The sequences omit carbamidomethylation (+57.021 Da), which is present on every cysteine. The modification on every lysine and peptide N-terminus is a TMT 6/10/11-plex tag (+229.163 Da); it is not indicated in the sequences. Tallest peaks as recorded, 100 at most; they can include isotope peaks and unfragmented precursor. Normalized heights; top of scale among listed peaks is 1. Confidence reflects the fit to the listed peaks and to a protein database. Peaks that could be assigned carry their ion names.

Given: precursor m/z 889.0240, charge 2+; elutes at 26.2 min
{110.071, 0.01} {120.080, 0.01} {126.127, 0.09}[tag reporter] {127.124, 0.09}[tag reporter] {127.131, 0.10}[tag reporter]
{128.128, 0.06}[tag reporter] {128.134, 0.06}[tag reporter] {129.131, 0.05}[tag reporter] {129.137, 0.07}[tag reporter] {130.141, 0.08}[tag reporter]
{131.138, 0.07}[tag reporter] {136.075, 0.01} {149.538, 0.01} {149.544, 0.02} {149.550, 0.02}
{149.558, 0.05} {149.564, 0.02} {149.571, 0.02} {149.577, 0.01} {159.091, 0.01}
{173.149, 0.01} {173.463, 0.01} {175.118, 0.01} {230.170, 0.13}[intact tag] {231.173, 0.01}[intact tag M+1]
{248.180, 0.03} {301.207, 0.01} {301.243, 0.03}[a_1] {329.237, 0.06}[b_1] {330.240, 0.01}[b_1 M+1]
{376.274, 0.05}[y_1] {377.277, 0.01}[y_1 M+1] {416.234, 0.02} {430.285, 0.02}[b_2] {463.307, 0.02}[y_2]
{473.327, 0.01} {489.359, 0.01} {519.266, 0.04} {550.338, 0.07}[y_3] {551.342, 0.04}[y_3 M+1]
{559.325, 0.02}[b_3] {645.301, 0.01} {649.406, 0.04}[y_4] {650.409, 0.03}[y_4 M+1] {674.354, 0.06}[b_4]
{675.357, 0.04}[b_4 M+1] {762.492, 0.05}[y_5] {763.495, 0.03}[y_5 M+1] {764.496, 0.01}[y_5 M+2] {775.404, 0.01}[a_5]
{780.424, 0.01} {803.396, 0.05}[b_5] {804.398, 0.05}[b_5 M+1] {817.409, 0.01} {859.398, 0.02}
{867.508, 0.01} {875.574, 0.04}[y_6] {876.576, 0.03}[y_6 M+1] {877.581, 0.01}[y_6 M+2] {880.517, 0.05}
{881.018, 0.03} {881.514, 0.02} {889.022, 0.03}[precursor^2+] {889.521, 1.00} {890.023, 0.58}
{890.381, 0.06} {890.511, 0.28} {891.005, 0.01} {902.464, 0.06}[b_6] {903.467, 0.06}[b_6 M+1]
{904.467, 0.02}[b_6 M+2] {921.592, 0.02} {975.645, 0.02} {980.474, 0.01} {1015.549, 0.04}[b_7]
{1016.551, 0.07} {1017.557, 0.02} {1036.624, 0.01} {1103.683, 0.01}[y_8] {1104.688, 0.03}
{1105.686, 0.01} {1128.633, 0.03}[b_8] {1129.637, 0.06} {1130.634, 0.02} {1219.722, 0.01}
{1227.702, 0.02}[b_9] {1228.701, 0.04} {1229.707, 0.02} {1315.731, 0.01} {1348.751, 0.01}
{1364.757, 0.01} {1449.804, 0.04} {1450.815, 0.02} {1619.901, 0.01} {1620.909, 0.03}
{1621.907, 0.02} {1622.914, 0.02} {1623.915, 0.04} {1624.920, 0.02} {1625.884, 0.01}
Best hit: VTEDEVILVSSK
P(correct): 0.99
Next best: nothing close
Molecular formula: C73[13C]8H139N15[15N]2O26 | Calculated mass: 1776.0286 Da | Cleavages seen: 11 of 11 | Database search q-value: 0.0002 | Protein: ER membrane protein complex subunit 1 (CTHT_0014680, G0S1S9) | Residues: 919-930

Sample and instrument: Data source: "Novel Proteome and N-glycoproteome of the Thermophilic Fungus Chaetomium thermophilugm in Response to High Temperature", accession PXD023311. Derived from Thermochaetoides thermophila. Proteolysis was carried out with trypsin. How were the spectra acquired? On Q Exactive Plus, using HCD.